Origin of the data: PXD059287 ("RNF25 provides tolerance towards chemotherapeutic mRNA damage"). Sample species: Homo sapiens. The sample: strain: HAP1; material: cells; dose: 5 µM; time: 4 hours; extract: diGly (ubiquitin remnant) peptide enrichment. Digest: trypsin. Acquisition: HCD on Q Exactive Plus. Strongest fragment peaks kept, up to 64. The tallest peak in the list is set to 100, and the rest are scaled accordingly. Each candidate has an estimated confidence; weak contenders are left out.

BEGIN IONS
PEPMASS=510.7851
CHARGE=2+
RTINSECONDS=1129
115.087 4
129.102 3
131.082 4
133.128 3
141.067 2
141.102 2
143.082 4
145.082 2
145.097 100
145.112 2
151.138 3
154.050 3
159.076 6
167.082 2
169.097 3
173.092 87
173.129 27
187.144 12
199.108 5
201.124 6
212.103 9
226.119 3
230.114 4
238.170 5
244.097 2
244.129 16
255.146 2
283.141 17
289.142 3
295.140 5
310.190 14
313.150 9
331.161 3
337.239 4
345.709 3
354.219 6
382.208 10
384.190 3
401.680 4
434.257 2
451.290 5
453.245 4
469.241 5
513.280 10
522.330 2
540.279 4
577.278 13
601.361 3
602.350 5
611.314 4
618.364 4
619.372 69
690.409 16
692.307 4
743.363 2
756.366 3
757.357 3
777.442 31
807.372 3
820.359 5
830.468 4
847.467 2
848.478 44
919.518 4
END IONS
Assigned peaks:
115.09	int. AA-CO
131.08	int. AS-CO
133.13	y1-H2O
141.07	int. AS-H2O
141.10	int. AP-CO
143.08	int. AA
145.10	a2
151.14	y1
159.08	int. AS
169.10	int. AP
173.09	b2
212.10	int. AAS-H2O
226.12	b3-H2O
230.11	int. AAS
238.17	y2
244.13	b3
283.14	int. PAN
310.19	y6²⁺
313.15	b4-H2O
331.16	b4
337.24	y3
345.71	y7²⁺
382.21	int. PANV
384.19	b5-H2O
434.26	y4-NH3
469.24	int. PANVS
601.36	y6-H2O
602.35	y6-NH3
619.37	y6
690.41	y7
777.44	y8
830.47	y9-H2O
848.48	y9
919.52	y10
First choice: TAASAPANVSK(+4.03) (99%)
Modified residues: a SILAC label on K11 | Formula: C42H69[2H]4N13O16 | Theoretical neutral mass: 1019.5549 Da | Mass error: +0.7 ppm | Explained intensity: 76% | Bond coverage: 8 of 10 | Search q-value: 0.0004 | Source protein: RalBP1-associated Eps domain-containing protein 1 (REPS1, Q96D71) | Organism: Homo sapiens | Measured neutral mass: 1019.556 Da